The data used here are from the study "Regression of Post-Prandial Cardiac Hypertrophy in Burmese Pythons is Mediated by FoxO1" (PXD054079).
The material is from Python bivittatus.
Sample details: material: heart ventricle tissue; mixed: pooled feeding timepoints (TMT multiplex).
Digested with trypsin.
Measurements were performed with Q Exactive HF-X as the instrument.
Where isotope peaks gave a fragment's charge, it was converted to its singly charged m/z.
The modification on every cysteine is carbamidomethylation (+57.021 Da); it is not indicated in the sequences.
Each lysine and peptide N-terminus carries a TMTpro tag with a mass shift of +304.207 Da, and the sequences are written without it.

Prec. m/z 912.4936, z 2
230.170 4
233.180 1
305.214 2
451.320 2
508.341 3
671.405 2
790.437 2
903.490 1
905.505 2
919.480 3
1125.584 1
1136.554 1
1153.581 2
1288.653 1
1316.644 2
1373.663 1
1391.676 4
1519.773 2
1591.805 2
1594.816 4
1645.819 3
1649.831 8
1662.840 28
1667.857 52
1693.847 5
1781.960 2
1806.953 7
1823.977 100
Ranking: {"AREEEAYYGK": 0.90}
PTMs: only the fixed ones | Calculated monoisotopic mass: 1822.9711 Da | Error: +0.9 ppm | Share of listed intensity explained: 50% | Cleavages seen: 5 of 9 | From protein: Choline transporter-like protein (SLC44A2, A0A9F2QXX5) | Species: Python bivittatus
Peaks accounted for: {"305.21": "cleaved tag", "451.32": "y1", "508.34": "y2", "671.41": "y3", "790.44": "b4", "903.49": "prec-H2O 2+", "905.51": "y5", "919.48": "b5", "1125.58": "a7", "1136.55": "b7-NH3", "1153.58": "b7", "1288.65": "a8", "1316.64": "b8", "1373.66": "b9", "1823.98": "prec"}